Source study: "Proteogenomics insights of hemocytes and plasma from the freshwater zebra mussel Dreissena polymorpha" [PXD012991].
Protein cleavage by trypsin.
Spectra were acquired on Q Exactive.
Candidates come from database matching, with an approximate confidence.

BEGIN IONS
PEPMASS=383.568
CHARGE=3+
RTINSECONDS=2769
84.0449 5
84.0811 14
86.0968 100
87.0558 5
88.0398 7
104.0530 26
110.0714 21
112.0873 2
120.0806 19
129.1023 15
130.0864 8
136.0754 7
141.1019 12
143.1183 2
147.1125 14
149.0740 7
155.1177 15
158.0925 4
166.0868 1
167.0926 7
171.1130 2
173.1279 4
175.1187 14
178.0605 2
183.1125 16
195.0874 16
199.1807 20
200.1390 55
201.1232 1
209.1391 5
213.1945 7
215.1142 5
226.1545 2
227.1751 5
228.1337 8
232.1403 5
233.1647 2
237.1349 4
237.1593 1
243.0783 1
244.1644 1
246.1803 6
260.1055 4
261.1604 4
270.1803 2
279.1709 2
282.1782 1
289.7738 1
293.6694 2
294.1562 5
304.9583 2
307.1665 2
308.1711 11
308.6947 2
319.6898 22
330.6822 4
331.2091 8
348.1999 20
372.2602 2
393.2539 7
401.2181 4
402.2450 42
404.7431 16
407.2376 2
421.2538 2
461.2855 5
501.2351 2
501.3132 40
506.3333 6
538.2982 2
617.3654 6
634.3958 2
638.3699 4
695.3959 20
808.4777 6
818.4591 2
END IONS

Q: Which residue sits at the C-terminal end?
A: R (arginine).

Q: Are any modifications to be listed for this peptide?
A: Modifications to report: none.

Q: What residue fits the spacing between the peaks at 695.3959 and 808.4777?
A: The difference is 113.0818, which corresponds to leucine or isoleucine (L/I), residue mass 113.0841.

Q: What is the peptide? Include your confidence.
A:
* NILLGHVAVGR, 99%

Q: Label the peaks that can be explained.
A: {"Imm-L/I": 86.10, "a2": 200.14, "y4": 402.25, "y5": 501.31, "y6^2": 319.69, "Imm-H": 110.07, "y7": 695.40, "y7^2": 348.20, "internal IL-CO": 199.18, "y8^2": 404.74, "internal GH": 195.09, "y1": 175.12, "internal LGH": 308.17, "y3": 331.21, "b2": 228.13, "internal GH-CO": 167.09, "y8": 808.48, "a1": 87.06, "internal IL": 227.18, "y2": 232.14, "internal HV-CO": 209.14, "y9^2": 461.29, "internal GHV": 294.16, "y2-NH3": 215.11, "y1-NH3": 158.09, "y6": 638.37, "internal HV": 237.13, "Imm-R-NH3": 112.09, "internal LG": 171.11, "internal VAV": 270.18, "internal LLGH": 421.25, "internal LG-CO": 143.12, "internal LGHV": 407.24}

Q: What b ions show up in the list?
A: b2.

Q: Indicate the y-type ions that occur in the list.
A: y1, y2, y3, y4, y5, y6, y7, y8 and y9.